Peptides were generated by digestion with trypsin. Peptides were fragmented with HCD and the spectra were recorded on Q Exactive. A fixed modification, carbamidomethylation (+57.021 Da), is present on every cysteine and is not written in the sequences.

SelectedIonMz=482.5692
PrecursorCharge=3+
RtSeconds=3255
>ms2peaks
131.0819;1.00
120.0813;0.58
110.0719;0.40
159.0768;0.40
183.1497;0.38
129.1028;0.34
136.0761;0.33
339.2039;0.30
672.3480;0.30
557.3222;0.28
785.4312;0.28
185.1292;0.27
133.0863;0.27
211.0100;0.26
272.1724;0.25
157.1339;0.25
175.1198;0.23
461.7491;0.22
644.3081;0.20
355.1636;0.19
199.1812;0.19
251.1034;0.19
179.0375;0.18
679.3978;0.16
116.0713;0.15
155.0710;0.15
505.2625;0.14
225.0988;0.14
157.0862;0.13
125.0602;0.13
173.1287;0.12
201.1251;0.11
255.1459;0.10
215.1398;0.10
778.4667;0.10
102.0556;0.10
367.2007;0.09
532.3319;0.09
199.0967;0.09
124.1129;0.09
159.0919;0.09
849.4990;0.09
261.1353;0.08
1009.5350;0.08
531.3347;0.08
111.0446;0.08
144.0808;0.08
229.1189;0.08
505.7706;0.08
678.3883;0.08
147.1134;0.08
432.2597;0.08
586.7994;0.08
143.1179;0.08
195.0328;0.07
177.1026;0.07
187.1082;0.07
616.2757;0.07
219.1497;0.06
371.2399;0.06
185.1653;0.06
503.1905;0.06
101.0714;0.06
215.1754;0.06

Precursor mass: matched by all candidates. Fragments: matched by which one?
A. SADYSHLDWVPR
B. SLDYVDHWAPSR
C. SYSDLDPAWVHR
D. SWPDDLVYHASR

Choice A (SADYSHLDWVPR).

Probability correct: 99%
Ion assignments:
131.0819 a2
110.0719 H immonium
159.0768 b2
136.0761 Y immonium
672.3480 y5
557.3222 y4
785.4312 y6
272.1724 y2
175.1198 y1
461.7491 y7(2+)
644.3081 y10(2+)
251.1034 int. YS
505.2625 y8(2+)
225.0988 int. SH
201.1251 int. LD-28
255.1459 y2-17
159.0919 W immonium
1009.5350 y8
229.1189 int. LD
586.7994 y9(2+)
371.2399 y3
503.1905 int. DYSH